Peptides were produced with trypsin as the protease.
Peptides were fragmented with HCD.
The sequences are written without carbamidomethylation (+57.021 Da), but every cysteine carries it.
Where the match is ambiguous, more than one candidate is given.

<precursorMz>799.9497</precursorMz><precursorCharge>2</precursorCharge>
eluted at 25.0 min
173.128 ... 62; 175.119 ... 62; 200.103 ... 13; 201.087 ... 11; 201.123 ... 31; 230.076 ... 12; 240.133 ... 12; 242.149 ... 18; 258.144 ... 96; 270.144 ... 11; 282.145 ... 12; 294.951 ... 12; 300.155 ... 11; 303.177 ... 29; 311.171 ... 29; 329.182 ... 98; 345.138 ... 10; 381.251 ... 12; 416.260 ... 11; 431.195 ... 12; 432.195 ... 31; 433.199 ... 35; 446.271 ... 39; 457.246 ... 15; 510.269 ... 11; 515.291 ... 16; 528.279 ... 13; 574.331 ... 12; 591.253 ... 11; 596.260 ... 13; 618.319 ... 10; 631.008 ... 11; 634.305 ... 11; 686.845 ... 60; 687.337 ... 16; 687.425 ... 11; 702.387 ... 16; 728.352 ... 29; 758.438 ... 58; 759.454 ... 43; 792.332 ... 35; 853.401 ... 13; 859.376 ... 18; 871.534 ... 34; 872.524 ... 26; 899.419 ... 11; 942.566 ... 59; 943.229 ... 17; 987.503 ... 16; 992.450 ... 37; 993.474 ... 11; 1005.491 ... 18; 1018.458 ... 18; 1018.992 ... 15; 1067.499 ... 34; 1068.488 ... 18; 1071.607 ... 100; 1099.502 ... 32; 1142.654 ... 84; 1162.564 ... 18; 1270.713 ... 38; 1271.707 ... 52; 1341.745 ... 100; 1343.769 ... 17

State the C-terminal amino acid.
Arginine [R].

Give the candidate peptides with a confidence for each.
- (ac)-SKAQAEALALQASLR (very strong)

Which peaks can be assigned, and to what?
- 175.119: y1
- 446.271: y4
- 574.331: y5
- 687.425: y6
- 758.438: y7
- 871.534: y8
- 942.566: y9
- 1071.607: y10
- 1142.654: y11
- 1270.713: y12
- 1341.745: y13
- 258.144: b2
- 329.182: b3
- 457.246: b4
- 528.279: b5
- 728.352: b7
- 240.133: b2-H2O
- 311.171: b3-H2O
- 510.269: b5-H2O
- 173.128: int(SL-CO)
- 200.103: int(AQ)
- 201.087: int(AE)
- 201.123: int(SL)
- 242.149: int(LQ)
- 1271.707: y12 iso1

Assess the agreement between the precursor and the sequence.
Calculated m/z: 799.9467; error: +3.8 ppm.